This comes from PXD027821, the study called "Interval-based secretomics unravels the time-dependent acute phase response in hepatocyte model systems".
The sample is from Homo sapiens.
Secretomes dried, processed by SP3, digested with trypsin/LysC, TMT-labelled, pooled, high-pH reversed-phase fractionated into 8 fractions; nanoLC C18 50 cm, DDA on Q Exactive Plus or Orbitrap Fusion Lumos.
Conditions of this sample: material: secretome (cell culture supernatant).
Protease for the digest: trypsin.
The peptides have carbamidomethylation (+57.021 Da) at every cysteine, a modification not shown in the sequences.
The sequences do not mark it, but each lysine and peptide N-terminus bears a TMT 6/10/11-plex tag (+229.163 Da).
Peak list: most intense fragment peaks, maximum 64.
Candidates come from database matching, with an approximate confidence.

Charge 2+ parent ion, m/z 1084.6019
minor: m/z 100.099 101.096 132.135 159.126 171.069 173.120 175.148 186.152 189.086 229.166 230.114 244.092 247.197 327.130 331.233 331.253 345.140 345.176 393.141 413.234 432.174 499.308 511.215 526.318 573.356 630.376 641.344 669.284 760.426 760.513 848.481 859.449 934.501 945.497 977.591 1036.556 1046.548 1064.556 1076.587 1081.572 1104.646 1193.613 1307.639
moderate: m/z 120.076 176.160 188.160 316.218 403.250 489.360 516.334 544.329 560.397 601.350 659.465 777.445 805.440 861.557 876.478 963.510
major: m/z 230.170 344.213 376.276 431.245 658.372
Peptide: NSLGGFASTQDTTVALK
Confidence: 99%
Modifications: only the fixed ones; Share of listed intensity explained: 86%; Protein: CD109 antigen (CD109, Q6YHK3); Residues: 1173-1189; Species: Homo sapiens; Measured neutral mass: 2167.189 Da
Fragment assignments: 230.170 = intact tag | 431.245 = b2 | 376.276 = y1 | 344.213 = b1 | 658.372 = b5 | 560.397 = y3 | 403.250 = a2 | 805.440 = b6 | 777.445 = a6 | 876.478 = b7 | 544.329 = b3 | 489.360 = y2 | 601.350 = b4 | 516.334 = a3 | 316.218 = a1 | 963.510 = b8 | 659.465 = y4 | 861.557 = y6 | 848.481 = a7 | 1307.639 = b11 | 230.114 = internal-TQ | 345.140 = internal-TQD | 760.513 = y5 | 1064.556 = b9 | 630.376 = a5 | 859.449 = b7-NH3 | 945.497 = b8-H2O | 1046.548 = b9-H2O | 244.092 = internal-QD | 526.318 = b3-H2O | 413.234 = b2-H2O | 1036.556 = a9 | 327.130 = internal-TQD-H2O | 432.174 = internal-STQD | 189.086 = internal-ST | 641.344 = b5-NH3 | 1104.646 = y8 | 573.356 = a4